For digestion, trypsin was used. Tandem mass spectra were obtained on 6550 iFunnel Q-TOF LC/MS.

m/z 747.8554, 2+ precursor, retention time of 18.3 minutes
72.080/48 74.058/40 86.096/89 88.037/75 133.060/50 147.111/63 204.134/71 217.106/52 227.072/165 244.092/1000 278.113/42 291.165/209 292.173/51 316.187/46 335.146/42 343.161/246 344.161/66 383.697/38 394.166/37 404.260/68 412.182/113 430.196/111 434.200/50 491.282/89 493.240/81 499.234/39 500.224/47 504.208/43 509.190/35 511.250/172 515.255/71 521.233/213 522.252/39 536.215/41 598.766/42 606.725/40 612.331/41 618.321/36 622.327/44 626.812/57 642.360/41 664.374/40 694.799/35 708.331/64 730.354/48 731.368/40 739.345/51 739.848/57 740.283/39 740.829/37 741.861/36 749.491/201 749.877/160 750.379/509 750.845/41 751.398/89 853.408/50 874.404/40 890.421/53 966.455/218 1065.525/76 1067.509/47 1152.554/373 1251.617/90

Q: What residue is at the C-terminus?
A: K, lysine.

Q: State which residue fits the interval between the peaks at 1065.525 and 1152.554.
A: The observed gap, 87.029, agrees with the residue mass of serine (S), 87.032.

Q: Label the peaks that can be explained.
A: 244.092 -> b2, 1152.554 -> y11, 343.161 -> b3, 966.455 -> y9, 291.165 -> y3, 511.250 -> b5-H2O, 412.182 -> b4-H2O, 430.196 -> b4, 1251.617 -> y12, 86.096 -> imm(L/I), 491.282 -> y5, 1065.525 -> y10, 204.134 -> y2, 147.111 -> y1, 739.848 -> precursor-NH3^2 isotope, 739.345 -> precursor-NH3^2, 72.080 -> imm(V), 622.327 -> y6

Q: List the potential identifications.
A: DQVSVNETMSISGK 99%

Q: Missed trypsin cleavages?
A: Missed sites: 0.

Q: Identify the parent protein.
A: Particulate methane monooxygenase, B subunit (pmoB, G4SZ64), residues 57 to 70.